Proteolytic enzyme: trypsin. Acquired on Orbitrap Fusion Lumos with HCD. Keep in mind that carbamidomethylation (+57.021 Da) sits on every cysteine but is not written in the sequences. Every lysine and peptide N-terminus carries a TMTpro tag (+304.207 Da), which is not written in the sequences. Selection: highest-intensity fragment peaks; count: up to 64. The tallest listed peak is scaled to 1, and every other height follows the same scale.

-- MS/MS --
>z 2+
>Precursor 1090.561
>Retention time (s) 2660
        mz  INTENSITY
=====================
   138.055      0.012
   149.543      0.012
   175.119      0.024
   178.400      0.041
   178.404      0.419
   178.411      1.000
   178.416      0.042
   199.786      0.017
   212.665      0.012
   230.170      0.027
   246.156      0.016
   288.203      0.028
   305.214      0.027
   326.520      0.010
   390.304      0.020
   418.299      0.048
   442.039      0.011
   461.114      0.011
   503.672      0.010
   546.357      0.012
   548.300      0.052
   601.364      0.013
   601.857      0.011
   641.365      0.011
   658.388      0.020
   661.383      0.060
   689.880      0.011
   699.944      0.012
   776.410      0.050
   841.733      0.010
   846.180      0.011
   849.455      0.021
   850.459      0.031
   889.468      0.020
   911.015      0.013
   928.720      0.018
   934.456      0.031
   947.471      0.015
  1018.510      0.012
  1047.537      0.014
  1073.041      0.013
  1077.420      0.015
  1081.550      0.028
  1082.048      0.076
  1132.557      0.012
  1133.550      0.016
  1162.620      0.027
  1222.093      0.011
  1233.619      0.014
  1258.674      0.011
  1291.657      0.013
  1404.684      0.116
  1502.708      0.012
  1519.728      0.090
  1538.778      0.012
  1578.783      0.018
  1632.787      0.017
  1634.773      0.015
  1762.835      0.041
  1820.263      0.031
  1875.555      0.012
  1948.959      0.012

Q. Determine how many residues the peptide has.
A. Its length is 16 residues.

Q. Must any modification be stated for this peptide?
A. No.

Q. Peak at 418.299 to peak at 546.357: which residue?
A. Delta = 128.058; match: glutamine (Q) (residue mass 128.059).

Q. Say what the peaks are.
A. 175.119 [y1], 288.203 [y2], 601.364 [y5], 658.388 [y6], 1162.620 [y10], 1291.657 [y11], 1634.773 [y14], 1762.835 [y15], 418.299 [b1], 546.357 [b2], 661.383 [b3], 889.468 [b5], 1018.510 [b6], 1132.557 [b7], 641.365 [y6-NH3], 390.304 [a1], 1082.048 [precursor-NH3++], 305.214 [intact tag]

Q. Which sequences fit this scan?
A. IQDNNENYQVGLAELR
Est. probability: 90%

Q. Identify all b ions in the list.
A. b1, b2, b3, b5, b6 and b7.

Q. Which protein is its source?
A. RB1-inducible coiled-coil protein 1 (RB1CC1, Q8TDY2), residues 1111 to 1126.